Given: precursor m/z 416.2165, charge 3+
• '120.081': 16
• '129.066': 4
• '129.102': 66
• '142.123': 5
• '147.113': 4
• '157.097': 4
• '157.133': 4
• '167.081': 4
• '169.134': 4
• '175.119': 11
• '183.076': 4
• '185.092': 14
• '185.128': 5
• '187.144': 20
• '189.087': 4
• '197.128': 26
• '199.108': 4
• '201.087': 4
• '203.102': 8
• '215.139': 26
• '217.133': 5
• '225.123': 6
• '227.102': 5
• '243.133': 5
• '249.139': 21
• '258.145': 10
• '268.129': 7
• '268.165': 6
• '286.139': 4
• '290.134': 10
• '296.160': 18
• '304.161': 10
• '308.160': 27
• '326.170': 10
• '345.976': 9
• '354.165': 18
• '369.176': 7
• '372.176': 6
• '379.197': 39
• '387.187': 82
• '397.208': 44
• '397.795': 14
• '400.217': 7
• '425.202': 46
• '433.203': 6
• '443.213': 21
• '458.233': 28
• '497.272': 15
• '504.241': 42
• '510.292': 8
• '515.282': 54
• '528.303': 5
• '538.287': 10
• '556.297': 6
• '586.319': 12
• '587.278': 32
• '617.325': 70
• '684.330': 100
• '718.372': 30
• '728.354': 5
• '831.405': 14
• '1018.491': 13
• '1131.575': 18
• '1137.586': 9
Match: (+57.02)-VTEAEIVPM(+15.99)GK
Match probability: 0.50
Runners-up: something else (0.50)
Neutral mass: 1245.628 Da
Peak identities:
• '120.081': 16 [n/a]
• '129.066': 4 [n/a]
• '129.102': 66 [a1]
• '142.123': 5 [n/a]
• '147.113': 4 [y1]
• '157.097': 4 [b1]
• '157.133': 4 [n/a]
• '167.081': 4 [n/a]
• '169.134': 4 [n/a]
• '175.119': 11 [n/a]
• '183.076': 4 [n/a]
• '185.092': 14 [n/a]
• '185.128': 5 [n/a]
• '187.144': 20 [n/a]
• '189.087': 4 [n/a]
• '197.128': 26 [n/a]
• '199.108': 4 [n/a]
• '201.087': 4 [n/a]
• '203.102': 8 [n/a]
• '215.139': 26 [n/a]
• '217.133': 5 [n/a]
• '225.123': 6 [n/a]
• '227.102': 5 [n/a]
• '243.133': 5 [n/a]
• '249.139': 21 [n/a]
• '258.145': 10 [b2]
• '268.129': 7 [n/a]
• '268.165': 6 [n/a]
• '286.139': 4 [n/a]
• '290.134': 10 [n/a]
• '296.160': 18 [n/a]
• '304.161': 10 [n/a]
• '308.160': 27 [n/a]
• '326.170': 10 [n/a]
• '345.976': 9 [n/a]
• '354.165': 18 [n/a]
• '369.176': 7 [b3-H2O]
• '372.176': 6 [n/a]
• '379.197': 39 [n/a]
• '387.187': 82 [b3]
• '397.208': 44 [n/a]
• '397.795': 14 [n/a]
• '400.217': 7 [n/a]
• '425.202': 46 [n/a]
• '433.203': 6 [n/a]
• '443.213': 21 [int. EAEI]
• '458.233': 28 [n/a]
• '497.272': 15 [n/a]
• '504.241': 42 [n/a]
• '510.292': 8 [n/a]
• '515.282': 54 [n/a]
• '528.303': 5 [n/a]
• '538.287': 10 [n/a]
• '556.297': 6 [n/a]
• '586.319': 12 [n/a]
• '587.278': 32 [n/a]
• '617.325': 70 [n/a]
• '684.330': 100 [n/a]
• '718.372': 30 [n/a]
• '728.354': 5 [n/a]
• '831.405': 14 [n/a]
• '1018.491': 13 [n/a]
• '1131.575': 18 [n/a]
• '1137.586': 9 [n/a]

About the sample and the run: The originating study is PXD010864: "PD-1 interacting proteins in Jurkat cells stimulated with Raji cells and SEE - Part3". The sample comes from Homo sapiens. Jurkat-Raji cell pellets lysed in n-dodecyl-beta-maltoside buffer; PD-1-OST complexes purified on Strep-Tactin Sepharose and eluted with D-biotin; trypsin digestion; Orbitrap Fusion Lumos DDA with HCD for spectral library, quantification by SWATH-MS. Recorded for this sample: strain: Jurkat T cells with Raji B cells; material: cell lysate; extract: Strep-Tactin affinity purification of PD-1 complexes. The peptides come from proteins digested with trypsin. The mass spectrometer used for acquisition was Orbitrap Fusion Lumos. Multiply charged fragments may be listed at their singly charged m/z, since the data were charge-deconvoluted.